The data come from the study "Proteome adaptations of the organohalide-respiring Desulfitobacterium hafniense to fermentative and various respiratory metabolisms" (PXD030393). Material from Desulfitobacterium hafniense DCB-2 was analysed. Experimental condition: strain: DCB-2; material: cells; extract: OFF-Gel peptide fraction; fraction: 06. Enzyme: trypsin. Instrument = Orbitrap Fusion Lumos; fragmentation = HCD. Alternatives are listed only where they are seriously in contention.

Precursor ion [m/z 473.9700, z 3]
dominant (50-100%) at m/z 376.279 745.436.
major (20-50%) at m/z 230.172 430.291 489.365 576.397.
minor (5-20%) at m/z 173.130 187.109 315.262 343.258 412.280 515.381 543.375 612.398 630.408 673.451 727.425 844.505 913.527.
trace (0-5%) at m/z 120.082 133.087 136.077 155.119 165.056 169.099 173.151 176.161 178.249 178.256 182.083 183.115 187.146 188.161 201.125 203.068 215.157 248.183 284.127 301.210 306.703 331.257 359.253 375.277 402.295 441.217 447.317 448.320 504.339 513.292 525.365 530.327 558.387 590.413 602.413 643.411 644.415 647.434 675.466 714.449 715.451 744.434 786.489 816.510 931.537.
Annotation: 169.099 (internal VS-H2O) | 173.130 (internal SL-CO) | 183.115 (internal SL-H2O) | 187.109 (internal VS) | 201.125 (internal SL) | 203.068 (internal SD) | 230.172 (cleaved tag) | 315.262 (a1) | 343.258 (b1) | 359.253 (y1-NH3) | 376.279 (y1) | 402.295 (a2) | 412.280 (b2-H2O) | 430.291 (b2) | 489.365 (y2) | 515.381 (a3) | 525.365 (b3-H2O) | 530.327 (y8-H2O^2) | 543.375 (b3) | 558.387 (y3-H2O) | 576.397 (y3) | 602.413 (a4) | 612.398 (b4-H2O) | 630.408 (b4) | 675.466 (y4) | 727.425 (b5-H2O) | 745.436 (b5) | 816.510 (a6) | 844.505 (b6) | 913.527 (b7-H2O) | 931.537 (b7)
Interpretation: [TMT6plex]-ISLSDVSIK[TMT6plex] (99%)
PTMs: a TMT 6/10/11-plex tag on the N-terminus and a TMT 6/10/11-plex tag on K9
Precursor mass error: +9.2 ppm
Share of listed intensity explained: 89%
Bond coverage: 8 of 8
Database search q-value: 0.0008
Source protein: CRISPR-associated protein, CT1132 family (Dhaf_3938, B8FSG4)
Observed mass: 1418.888 Da